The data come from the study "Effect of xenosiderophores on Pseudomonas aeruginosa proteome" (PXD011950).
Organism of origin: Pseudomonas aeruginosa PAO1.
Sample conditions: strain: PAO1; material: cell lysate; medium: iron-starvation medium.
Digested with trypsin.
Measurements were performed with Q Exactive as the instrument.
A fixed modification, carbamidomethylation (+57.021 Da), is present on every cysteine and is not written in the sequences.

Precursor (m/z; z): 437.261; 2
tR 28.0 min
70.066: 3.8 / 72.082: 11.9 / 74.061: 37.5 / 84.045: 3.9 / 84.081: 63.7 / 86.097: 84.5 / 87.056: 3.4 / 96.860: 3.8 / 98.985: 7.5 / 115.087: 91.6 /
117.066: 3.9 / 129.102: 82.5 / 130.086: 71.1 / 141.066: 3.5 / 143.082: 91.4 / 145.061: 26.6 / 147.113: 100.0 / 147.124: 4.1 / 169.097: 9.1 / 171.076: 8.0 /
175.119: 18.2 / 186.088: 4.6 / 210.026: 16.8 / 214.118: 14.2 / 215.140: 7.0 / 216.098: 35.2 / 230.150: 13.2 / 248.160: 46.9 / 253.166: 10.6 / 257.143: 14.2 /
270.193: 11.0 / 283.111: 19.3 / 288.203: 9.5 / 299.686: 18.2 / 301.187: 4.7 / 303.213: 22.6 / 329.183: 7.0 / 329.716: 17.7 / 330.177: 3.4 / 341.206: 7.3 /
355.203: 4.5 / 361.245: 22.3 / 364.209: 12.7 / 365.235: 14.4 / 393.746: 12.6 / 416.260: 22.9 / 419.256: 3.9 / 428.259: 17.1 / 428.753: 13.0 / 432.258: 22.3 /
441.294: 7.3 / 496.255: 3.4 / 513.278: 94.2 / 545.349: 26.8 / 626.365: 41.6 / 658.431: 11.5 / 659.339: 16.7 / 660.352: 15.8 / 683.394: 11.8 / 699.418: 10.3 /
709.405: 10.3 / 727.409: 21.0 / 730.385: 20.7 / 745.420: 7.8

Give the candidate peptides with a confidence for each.
LRQDLTK (very likely)

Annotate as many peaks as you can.
74.061 is Imm-T | 84.045 is Imm-Q-NH3 | 84.081 is Imm-K-NH3 | 86.097 is Imm-L/I | 129.102 is y1-H2O | 130.086 is y1-NH3 | 147.113 is y1 | 215.140 is int LT | 230.150 is y2-H2O | 248.160 is y2 | 253.166 is b2-NH3 | 257.143 is b4++ | 270.193 is b2 | 355.203 is b6-H2O++ | 361.245 is y3 | 364.209 is b6++ | 428.259 is precursor-H2O++ | 428.753 is precursor-NH3++ | 496.255 is b4-NH3 | 513.278 is b4 | 626.365 is b5 | 699.418 is a6 | 709.405 is b6-H2O | 727.409 is b6